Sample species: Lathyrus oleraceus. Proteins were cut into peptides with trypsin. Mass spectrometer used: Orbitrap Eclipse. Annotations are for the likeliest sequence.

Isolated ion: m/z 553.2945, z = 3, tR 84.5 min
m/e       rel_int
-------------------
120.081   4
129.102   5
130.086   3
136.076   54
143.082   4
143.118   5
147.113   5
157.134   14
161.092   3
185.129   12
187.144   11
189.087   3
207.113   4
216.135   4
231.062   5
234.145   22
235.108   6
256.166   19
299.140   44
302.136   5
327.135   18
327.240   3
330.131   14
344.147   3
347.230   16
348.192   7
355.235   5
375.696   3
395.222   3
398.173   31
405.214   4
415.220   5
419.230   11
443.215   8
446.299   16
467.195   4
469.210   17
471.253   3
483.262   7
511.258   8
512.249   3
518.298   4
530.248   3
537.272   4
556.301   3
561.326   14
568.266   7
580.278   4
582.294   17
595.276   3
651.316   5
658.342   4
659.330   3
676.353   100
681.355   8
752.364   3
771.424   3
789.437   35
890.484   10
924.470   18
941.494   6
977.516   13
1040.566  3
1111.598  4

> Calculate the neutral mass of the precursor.
1656.862 Da, where the mass equals 3 times (m/z − 1.00728).

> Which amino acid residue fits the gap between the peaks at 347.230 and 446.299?
With a residue mass of 99.068, valine (V) matches the gap of 99.069.

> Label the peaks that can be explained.
y1-H2O 129.10 | y1-NH3 130.09 | imm(Y) 136.08 | y1 147.11 | internal AI-CO 157.13 | internal ST-CO 161.09 | internal AI 185.13 | internal ST 189.09 | internal YA-CO 207.11 | y2-H2O 216.14 | internal N[Deamidated]D 231.06 | y2 234.15 | internal YA 235.11 | internal AIA 256.17 | a2 299.14 | b2 327.14 | internal N[Deamidated]DV 330.13 | internal LN[Deamidated]D 344.15 | y3 347.23 | internal YAI 348.19 | internal AIAV 355.24 | y7²⁺ 395.22 | b3 398.17 | internal DVLS 415.22 | internal YAIA 419.23 | internal LN[Deamidated]DV 443.22 | y4 446.30 | a4 483.26 | b4 511.26 | y5 561.33 | b5 582.29 | y6-H2O 658.34 | y6-NH3 659.33 | y6 676.35 | y7-H2O 771.42 | y7 789.44 | y8 890.48 | y9 977.52

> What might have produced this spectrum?
YYAIAVSTLN[Deamidated]DVLSK
Conf.: 99%
Other candidates: none

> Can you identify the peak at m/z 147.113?
mz=147.113; ion=y1; description=the last residue (K), charge 1+

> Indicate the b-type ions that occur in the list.
b2, b3, b4 and b5.